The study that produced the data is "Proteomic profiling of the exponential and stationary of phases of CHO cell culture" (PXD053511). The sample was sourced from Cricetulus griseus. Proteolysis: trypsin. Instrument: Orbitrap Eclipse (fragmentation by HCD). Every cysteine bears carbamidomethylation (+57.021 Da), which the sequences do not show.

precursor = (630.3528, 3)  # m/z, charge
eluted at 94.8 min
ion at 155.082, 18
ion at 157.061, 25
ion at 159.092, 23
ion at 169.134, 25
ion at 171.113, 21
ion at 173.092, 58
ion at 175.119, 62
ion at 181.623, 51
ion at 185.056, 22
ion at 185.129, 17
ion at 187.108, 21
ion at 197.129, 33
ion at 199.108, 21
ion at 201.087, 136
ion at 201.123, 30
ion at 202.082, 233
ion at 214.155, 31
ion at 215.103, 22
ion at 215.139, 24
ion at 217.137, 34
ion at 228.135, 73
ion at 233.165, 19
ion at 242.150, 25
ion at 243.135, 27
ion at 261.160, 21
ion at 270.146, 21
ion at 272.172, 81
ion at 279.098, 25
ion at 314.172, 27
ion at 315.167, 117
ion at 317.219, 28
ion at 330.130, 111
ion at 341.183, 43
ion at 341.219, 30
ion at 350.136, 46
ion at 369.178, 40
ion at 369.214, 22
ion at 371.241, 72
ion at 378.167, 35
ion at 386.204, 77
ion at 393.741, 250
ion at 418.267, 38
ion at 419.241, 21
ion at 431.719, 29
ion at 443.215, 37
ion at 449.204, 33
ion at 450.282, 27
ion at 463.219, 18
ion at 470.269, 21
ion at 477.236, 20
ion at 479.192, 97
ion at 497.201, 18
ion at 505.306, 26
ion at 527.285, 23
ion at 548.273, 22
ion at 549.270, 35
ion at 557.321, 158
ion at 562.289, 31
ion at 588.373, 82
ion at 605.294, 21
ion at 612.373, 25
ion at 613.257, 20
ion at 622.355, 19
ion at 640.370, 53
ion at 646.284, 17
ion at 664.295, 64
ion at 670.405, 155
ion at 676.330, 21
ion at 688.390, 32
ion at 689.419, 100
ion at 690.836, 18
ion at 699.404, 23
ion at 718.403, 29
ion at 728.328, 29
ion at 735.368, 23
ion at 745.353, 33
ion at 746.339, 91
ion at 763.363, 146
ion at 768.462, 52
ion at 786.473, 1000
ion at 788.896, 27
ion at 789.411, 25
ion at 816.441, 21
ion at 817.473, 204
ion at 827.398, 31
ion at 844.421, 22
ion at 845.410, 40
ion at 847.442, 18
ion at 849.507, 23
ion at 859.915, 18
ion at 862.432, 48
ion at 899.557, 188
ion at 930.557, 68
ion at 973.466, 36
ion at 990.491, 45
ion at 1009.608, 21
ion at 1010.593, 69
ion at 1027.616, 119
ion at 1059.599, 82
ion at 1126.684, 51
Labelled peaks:
- y3 +GIK, 317.219
- y4 +T, 418.267
- y6 +GL, 588.373
- y7 +T, 689.419
- y8 +P, 786.473
- y8^2, 393.741
- y9 +L, 899.557
- y9^2, 450.282
- y10 +Q, 1027.616
- y11 +V, 1126.684
- b2 +SN, 202.082
- b3 +L, 315.167
- b4 +A, 386.204
- b5 +Y, 549.270
- b6 +D, 664.295
- b7 +V, 763.363
- b8 +V, 862.432
- b9 +Q, 990.491
- y4-NH3^2, 201.123
- y8-H2O, 768.462
- y10-H2O, 1009.608
- y10-NH3, 1010.593
- y10-H2O^2, 505.306
- b2-NH3, 185.056
- b4-NH3, 369.178
- b6-H2O, 646.284
- b7-H2O, 745.353
- b7-NH3, 746.339
- b8-H2O, 844.421
- b8-NH3, 845.410
- b9-NH3, 973.466
- a7, 735.368
- GL internal, 171.113
- LA internal, 185.129
- DV-CO internal, 187.108
- LT-H2O internal, 197.129
- PT internal, 199.108
- QL-CO internal, 214.155
- DV internal, 215.103
- LT internal, 215.139
- NL internal, 228.135
- QL internal, 242.150
- YD internal, 279.098
- DVV internal, 314.172
- VQL internal, 341.219
- AYD internal, 350.136
- LPTG internal, 369.214
- YDV internal, 378.167
- AYDV internal, 449.204
- LAYD internal, 463.219
- YDVV internal, 477.236
- PTGLTG internal, 527.285
Candidate: SNLAYDVVQLPTGLTGIK - tentative, 50% or SNIAYDVVQLPTGLTGIK - tentative, 50%